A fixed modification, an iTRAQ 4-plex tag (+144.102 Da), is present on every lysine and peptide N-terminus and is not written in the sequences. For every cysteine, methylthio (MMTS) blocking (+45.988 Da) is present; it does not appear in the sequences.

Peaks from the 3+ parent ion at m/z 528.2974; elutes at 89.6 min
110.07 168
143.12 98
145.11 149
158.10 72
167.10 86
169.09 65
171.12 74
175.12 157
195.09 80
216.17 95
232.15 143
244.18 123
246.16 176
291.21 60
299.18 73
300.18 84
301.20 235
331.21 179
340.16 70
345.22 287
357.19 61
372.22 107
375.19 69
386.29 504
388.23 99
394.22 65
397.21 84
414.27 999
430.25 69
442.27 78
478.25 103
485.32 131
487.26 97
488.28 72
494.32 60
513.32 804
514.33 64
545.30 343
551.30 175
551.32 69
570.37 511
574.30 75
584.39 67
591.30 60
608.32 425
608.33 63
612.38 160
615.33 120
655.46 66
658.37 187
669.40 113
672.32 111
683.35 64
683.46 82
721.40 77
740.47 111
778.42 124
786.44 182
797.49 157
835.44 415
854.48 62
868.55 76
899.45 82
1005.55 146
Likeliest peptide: SLPAVGQGAIGIEAR
Posterior probability: 99%
Other contenders: none
Modifications: only the fixed ones
Molecular formula: C66[13C]3H119N20[15N]O21
Mass error: -16.2 ppm
Stretches of unproven order: P3-A4, A9-I10
Annotation:
- y1 +R, 175.12
- y2 +A, 246.16
- y3 +E, 375.19
- y4 +I, 488.28
- y5 +G, 545.30
- y8 +GAI, 786.44
- b1 +S, 232.15
- b2 +L, 345.22
- b4 +PA, 513.32
- b5 +V, 612.38
- b6 +G, 669.40
- b8 +QG, 854.48
- y1-NH3, 158.10
- y3-H2O, 357.19
- a4, 485.32
- a5, 584.39

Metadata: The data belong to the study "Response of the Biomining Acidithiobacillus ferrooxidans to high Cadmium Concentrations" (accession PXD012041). Taxon: Acidithiobacillus ferrooxidans ATCC 53993. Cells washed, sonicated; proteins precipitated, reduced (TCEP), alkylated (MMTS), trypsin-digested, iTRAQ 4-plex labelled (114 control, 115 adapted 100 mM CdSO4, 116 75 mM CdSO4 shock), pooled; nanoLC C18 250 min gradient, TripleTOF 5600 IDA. Experimental condition: strain: ATCC 53993; material: cells; itraq mix: control (114), adapted to 100 mM CdSO4 (115), 60 min shock in 75 mM CdSO4 (116). The digestion used trypsin. Data were collected on TripleTOF 5600.